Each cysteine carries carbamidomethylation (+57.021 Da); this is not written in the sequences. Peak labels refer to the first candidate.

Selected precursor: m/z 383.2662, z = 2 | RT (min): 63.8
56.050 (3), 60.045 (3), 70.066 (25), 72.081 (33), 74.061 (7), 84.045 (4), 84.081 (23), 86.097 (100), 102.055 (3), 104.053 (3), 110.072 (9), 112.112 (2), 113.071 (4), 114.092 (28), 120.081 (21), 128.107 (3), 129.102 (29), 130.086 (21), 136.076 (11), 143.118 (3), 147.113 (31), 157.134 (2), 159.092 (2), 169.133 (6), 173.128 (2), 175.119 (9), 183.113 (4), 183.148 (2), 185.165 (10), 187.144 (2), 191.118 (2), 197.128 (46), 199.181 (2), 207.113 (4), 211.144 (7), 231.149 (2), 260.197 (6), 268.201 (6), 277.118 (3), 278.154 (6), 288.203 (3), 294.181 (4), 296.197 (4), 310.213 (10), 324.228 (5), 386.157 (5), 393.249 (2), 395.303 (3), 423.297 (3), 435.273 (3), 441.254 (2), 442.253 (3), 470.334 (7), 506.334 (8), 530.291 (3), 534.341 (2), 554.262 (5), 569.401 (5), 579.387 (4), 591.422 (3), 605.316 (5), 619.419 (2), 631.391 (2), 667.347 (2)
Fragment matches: y1 at 147.11, y4 at 470.33, y5 at 569.40, b1 at 84.05, b2 at 197.13, b3 at 296.20, b6 at 619.42, y1-18 at 129.10, y1-17 at 130.09, a1 at 56.05, a2 at 169.13, a3 at 268.20, a6 at 591.42, LP-28 internal at 183.15, LP internal at 211.14, LLP internal at 324.23, VLLP internal at 423.30, imm. P at 70.07, imm. V at 72.08, imm. K-17 at 84.08, imm. L/I at 86.10
Best candidate: [Delta:H(2)C(2)]-GLVLLPK
Chance of being right: 0.70
Lower-ranked matches: VPVLIPK (0.05); [Delta:H(2)C(2)]-GLVLPLK (0.05)
Measured neutral mass: 764.518 Da

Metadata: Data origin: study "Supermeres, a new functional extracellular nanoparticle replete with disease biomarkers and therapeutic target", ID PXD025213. Sample: Homo sapiens. Digestion enzyme: trypsin. Spectra were recorded on Q Exactive Plus using HCD fragmentation.